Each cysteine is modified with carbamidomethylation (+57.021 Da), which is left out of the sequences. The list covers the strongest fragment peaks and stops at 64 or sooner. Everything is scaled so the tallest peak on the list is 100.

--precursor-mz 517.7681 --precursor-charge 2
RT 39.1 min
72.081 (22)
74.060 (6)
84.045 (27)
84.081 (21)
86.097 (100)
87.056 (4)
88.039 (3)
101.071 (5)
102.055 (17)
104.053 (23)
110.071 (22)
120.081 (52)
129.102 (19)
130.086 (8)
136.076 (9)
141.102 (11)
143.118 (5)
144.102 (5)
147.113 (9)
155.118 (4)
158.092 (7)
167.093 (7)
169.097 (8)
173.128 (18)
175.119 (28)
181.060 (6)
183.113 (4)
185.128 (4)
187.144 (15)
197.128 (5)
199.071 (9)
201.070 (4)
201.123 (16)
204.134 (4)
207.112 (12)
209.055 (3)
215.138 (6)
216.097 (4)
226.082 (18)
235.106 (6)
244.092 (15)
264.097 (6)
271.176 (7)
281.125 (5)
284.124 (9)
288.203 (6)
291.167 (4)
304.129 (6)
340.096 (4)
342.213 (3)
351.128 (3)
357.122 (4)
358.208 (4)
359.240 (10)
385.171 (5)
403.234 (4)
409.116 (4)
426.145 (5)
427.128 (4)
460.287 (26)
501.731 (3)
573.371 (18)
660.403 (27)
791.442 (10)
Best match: ENMSLTALR
Confidence: 0.99
Modifications: none | Calculated monoisotopic mass: 1033.5226 Da | Measured neutral mass: 1033.522 Da | Stretches of unproven order: E1-N2
Peak annotations:
175.12: y1
288.20: y2
359.24: y3
460.29: y4
573.37: y5
660.40: y6
791.44: y7
244.09: b2
158.09: y1-NH3
271.18: y2-NH3
342.21: y3-NH3
226.08: b2-H2O
357.12: b3-H2O
102.06: a1
216.10: a2
173.13: int SL-CO
183.11: int SL-H2O
185.13: int AL
187.14: int LT-CO
197.13: int LT-H2O
201.12: int SL
215.14: int LT
74.06: imm T
84.05: imm E-H2O
86.10: imm L/I
87.06: imm N
104.05: imm M

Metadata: In terms of species, the sample is from Escherichia coli. The proteins were cleaved with trypsin. These are HCD spectra acquired on Q Exactive.